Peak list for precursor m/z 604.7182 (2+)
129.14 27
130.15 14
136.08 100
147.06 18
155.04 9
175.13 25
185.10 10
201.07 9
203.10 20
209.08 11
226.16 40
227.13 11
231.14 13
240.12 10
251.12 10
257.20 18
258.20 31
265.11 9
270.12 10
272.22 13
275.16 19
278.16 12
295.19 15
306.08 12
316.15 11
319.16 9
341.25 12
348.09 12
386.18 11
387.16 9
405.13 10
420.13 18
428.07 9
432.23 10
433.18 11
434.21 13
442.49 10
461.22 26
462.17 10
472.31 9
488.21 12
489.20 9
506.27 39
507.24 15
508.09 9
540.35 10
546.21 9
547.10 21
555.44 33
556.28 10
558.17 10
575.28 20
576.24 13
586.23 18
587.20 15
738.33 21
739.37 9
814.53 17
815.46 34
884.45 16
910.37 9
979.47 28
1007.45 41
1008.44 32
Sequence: MS[Phospho]GDYNGEQK (0.90) / MS[Phospho]DGYNGEQK (0.05)
These differ by one swap of neighbours.
PTMs: phosphorylation on S2
Chemical formula: C45H70N13O22PS
Calculated monoisotopic mass: 1207.4217 Da
Precursor mass error: +0.1 ppm
Bond coverage: 6 of 9
Protein match: Inactive phospholipase C-like protein 1 (Plcl1, Q3USB7)
Observed mass: 1207.422 Da
Assigned peaks under the best match:
129.14 27 y1-H2O
130.15 14 ?
136.08 100 imm. Y
147.06 18 y1
155.04 9 ?
175.13 25 ?
185.10 10 ?
201.07 9 b2-H3PO4
203.10 20 ?
209.08 11 ?
226.16 40 ?
227.13 11 ?
231.14 13 ?
240.12 10 ?
251.12 10 ?
257.20 18 ?
258.20 31 b3-H3PO4
265.11 9 ?
270.12 10 ?
272.22 13 ?
275.16 19 y2
278.16 12 ?
295.19 15 ?
306.08 12 ?
316.15 11 ?
319.16 9 ?
341.25 12 ?
348.09 12 ?
386.18 11 y3-H2O
387.16 9 ?
405.13 10 ?
420.13 18 ?
428.07 9 ?
432.23 10 ?
433.18 11 ?
434.21 13 ?
442.49 10 ?
461.22 26 y4
462.17 10 y4 13C
472.31 9 ?
488.21 12 ?
489.20 9 ?
506.27 39 ?
507.24 15 ?
508.09 9 ?
540.35 10 ?
546.21 9 ?
547.10 21 ?
555.44 33 parent-H3PO4²⁺
556.28 10 ?
558.17 10 ?
575.28 20 y5
576.24 13 ?
586.23 18 ?
587.20 15 ?
738.33 21 y6
739.37 9 y6 13C
814.53 17 ?
815.46 34 ?
884.45 16 ?
910.37 9 y8
979.47 28 y9-H3PO4
1007.45 41 ?
1008.44 32 ?

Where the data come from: Sample source (organism): Mus musculus. Instrument = Orbitrap Fusion Lumos. Low-resolution MS/MS; allow 0.5 m/z on fragment masses.